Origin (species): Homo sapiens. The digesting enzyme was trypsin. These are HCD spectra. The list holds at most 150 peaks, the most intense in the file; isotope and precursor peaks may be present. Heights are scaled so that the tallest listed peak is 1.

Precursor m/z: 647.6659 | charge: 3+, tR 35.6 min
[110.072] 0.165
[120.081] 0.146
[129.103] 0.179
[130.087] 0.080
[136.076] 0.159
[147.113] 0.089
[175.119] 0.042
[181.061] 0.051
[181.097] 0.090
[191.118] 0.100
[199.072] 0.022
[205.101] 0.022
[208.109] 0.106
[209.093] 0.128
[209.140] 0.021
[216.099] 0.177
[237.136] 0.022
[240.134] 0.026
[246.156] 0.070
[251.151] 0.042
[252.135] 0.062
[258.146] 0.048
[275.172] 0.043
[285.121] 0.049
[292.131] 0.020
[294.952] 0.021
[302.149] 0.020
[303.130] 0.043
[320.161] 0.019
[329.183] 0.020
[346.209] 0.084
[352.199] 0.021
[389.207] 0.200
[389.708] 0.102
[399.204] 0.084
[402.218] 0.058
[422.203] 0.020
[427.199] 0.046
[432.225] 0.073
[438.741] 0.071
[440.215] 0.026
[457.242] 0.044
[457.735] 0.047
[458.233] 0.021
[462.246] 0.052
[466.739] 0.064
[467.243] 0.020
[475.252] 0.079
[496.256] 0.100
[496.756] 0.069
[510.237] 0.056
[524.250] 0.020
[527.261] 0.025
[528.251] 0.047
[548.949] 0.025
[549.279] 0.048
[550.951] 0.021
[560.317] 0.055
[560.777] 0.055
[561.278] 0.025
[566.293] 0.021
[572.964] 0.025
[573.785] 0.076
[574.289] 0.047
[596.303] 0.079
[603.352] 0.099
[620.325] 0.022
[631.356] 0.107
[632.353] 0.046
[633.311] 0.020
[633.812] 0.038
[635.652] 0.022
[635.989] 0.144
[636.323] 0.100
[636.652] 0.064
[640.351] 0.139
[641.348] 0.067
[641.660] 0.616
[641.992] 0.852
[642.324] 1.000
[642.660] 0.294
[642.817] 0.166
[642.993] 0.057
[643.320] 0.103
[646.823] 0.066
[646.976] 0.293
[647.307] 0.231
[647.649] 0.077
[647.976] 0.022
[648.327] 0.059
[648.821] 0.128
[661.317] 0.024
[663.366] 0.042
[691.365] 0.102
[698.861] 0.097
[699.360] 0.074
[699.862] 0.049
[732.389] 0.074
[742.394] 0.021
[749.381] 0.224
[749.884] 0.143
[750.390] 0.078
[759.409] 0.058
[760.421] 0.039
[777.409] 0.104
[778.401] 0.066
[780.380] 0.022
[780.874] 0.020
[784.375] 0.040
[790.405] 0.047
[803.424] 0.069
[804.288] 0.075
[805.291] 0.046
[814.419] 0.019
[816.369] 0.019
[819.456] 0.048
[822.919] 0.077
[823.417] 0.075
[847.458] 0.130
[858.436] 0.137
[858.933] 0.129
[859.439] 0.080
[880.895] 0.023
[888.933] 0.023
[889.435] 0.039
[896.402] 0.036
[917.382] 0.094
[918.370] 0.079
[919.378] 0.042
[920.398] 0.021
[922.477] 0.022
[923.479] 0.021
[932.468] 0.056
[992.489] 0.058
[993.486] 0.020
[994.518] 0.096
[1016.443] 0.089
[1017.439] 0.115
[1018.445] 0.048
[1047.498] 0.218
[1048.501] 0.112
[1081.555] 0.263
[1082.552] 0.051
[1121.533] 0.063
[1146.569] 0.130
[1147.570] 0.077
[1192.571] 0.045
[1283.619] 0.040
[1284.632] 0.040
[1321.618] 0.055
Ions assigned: [(147.11, "y1"), (275.17, "y2"), (346.21, "y3"), (475.25, "y4"), (603.35, "y5"), (732.39, "y6"), (803.42, "y7"), (402.22, "y7^2"), (932.47, "y8"), (466.74, "y8^2"), (1047.50, "y9"), (524.25, "y9^2"), (1146.57, "y10"), (573.79, "y10^2"), (1283.62, "y11"), (698.86, "y12^2"), (749.38, "y13^2"), (822.92, "y14^2"), (548.95, "y14^3"), (858.44, "y15^2"), (129.10, "y1-H2O"), (130.09, "y1-NH3"), (258.15, "y2-NH3"), (329.18, "y3-NH3"), (457.24, "y4-H2O"), (457.74, "y8-H2O^2"), (633.31, "y11-H2O^2"), (633.81, "y11-NH3^2"), (208.11, "b2-H2O"), (209.09, "b2-NH3"), (427.20, "b4-NH3"), (527.26, "b5-H2O"), (528.25, "b5-NH3"), (640.35, "b6-H2O"), (777.41, "b7-H2O"), (389.21, "b7-H2O^2"), (438.74, "b8-H2O^2"), (992.49, "b9-NH3"), (496.26, "b9-H2O^2"), (1121.53, "b10-NH3"), (560.78, "b10-H2O^2"), (1192.57, "b11-NH3"), (596.30, "b11-H2O^2"), (1321.62, "b12-NH3"), (661.32, "b12-NH3^2"), (888.93, "b16-H2O^2"), (889.44, "b16-NH3^2"), (641.66, "precursor-H2O^3"), (641.99, "precursor-NH3^3"), (209.14, "int HV-CO"), (237.14, "int HV"), (251.15, "int IH"), (302.15, "int AFT-H2O"), (320.16, "int AFT"), (352.20, "int TIH"), (110.07, "imm H"), (120.08, "imm F"), (389.71, "b7-H2O^2+i"), (458.23, "y8-H2O^2+i"), (467.24, "y8^2+i"), (496.76, "b9-H2O^2+i"), (549.28, "y14^3+i"), (561.28, "b10-H2O^2+i"), (574.29, "y10^2+i"), (641.35, "b6-H2O+i"), (642.32, "precursor-NH3^3+i"), (642.66, "precursor-NH3^3+2i"), (642.99, "precursor-NH3^3+3i"), (699.36, "y12^2+i"), (699.86, "y12^2+2i"), (749.88, "y13^2+i"), (750.39, "y13^2+2i"), (823.42, "y14^2+i"), (858.93, "y15^2+i"), (859.44, "y15^2+2i"), (993.49, "b9-NH3+i"), (1048.50, "y9+i"), (1147.57, "y10+i"), (1284.63, "y11+i")]
Peptide: QPAFTIHVDEAEKEAQK - firm, 99%
Modified residues: none | Theoretical neutral mass: 1939.9640 Da | Precursor mass error: +6.1 ppm | Intensity explained: 63% | Backbone bonds with an ion: 15 of 16 | Order not fixed by the main ion series: Q1-P2